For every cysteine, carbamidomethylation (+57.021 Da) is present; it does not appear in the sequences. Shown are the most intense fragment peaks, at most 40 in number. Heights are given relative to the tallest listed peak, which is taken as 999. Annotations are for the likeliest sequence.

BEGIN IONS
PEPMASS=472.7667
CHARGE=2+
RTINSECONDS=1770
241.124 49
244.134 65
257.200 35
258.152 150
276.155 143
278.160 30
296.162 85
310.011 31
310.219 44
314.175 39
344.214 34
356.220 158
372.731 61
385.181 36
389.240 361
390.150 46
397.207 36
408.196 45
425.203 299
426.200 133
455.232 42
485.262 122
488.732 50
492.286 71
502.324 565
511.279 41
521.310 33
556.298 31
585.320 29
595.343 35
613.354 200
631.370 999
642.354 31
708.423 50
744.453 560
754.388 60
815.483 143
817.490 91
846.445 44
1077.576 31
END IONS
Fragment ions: y2 = 276.155, y3 = 389.240, y4 = 502.324, y5 = 631.370, y6 = 744.453, y6++ = 372.731, y7 = 815.483, b3 = 314.175, b5 = 556.298, y5-H2O = 613.354, b3-H2O = 296.162, b4-H2O = 425.203, internal LEI = 356.220, internal EIIE = 485.262
Sequence: EALEIIEK (prob. 0.99)
Modifications: none; Molecular formula: C42H73N9O15; Calculated monoisotopic mass: 943.5226 Da; Precursor error: -4.0 ppm; Intensity explained: 74%; Protein's organism: Flavobacterium johnsoniae; Neutral mass: 943.519 Da

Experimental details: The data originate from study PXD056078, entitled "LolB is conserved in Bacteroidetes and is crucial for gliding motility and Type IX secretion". The analysed material came from Flavobacterium johnsoniae. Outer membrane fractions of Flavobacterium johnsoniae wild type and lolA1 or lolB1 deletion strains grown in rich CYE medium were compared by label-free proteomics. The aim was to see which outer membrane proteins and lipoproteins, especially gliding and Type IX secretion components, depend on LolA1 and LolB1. Proteolytic enzyme: trypsin. MS used: timsTOF Pro.